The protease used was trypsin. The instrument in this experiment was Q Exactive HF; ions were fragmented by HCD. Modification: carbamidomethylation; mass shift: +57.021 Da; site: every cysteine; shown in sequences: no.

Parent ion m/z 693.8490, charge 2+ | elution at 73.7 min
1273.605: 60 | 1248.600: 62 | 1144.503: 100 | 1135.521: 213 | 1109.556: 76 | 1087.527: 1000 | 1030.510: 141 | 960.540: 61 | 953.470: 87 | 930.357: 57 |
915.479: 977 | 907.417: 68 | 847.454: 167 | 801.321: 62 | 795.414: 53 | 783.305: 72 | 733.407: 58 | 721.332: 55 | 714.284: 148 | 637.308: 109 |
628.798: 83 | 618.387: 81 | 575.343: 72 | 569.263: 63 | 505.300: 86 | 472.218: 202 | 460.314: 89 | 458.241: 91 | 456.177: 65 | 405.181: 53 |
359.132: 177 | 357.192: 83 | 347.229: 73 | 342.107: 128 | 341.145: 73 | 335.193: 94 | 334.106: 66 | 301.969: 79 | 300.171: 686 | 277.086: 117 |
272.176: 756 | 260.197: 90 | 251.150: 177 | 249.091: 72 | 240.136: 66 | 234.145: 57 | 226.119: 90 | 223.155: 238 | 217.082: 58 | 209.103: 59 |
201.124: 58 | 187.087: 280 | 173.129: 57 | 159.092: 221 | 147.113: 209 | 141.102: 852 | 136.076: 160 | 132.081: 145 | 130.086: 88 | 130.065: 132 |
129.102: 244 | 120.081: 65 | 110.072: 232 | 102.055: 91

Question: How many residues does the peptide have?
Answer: 12 residues.

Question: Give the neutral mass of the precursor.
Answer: Taking the proton mass 1.00728 off the m/z and then multiplying by 2 gives 1385.683 Da.

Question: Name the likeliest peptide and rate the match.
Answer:
#1 LWGDPNEDLTVK	99%

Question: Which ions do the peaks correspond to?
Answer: imm(E) (102.055), y1-H2O (129.102), y1-NH3 (130.086), y1 (147.113), imm(W) (159.092), int. TV-CO (173.129), int. TV (201.124), a2 (272.176), b2 (300.171), int. PNE (341.145), y3 (347.229), b3 (357.192), int. WGD (359.132), y8++ (458.241), y4 (460.314), b4 (472.218), y5 (575.343), y11-NH3++ (628.798), y11++ (637.308), y8 (915.479), y9 (1030.510), y10 (1087.527), y11 (1273.605)
Apparently also in the isolation window: HAFGDGESESTLNDLGLTSK, charge 3, m/z 693.33; its peaks: b2 (209.103), y2 (234.145), y3 (335.193), y5 (505.300), y6 (618.387), b7 (714.284), y7 (733.407), b8 (801.321), y8 (847.454), b9 (930.357), y9 (960.540)